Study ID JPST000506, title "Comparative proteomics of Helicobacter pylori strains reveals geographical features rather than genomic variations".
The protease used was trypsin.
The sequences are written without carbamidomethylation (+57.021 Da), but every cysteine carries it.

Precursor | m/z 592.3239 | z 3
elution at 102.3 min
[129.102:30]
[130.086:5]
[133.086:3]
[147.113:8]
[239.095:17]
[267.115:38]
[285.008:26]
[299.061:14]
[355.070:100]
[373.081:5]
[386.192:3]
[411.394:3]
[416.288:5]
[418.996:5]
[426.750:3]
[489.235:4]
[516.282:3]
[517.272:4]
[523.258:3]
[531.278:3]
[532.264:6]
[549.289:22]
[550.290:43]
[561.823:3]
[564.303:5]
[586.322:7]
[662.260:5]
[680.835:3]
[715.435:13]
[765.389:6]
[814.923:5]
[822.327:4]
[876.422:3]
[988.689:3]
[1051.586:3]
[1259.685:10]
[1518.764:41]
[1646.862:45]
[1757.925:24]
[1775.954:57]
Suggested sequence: KKGSDHAAQHGIELGVK, probability 99%
Modifications: none
Molecular formula: C76H127N25O24
Calculated mass: 1773.9486 Da
Matched intensity: 32%
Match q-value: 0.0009
Interpreted peaks: 147.113: y1, 416.288: y4, 715.435: y7, 426.750: y8^2, 1051.586: y10, 1259.685: y12, 1518.764: y15, 1646.862: y16, 129.102: b2^2, 516.282: b5, 765.389: b15^2, 814.923: b16^2, 130.086: y1-17, 586.322: precursor-18^3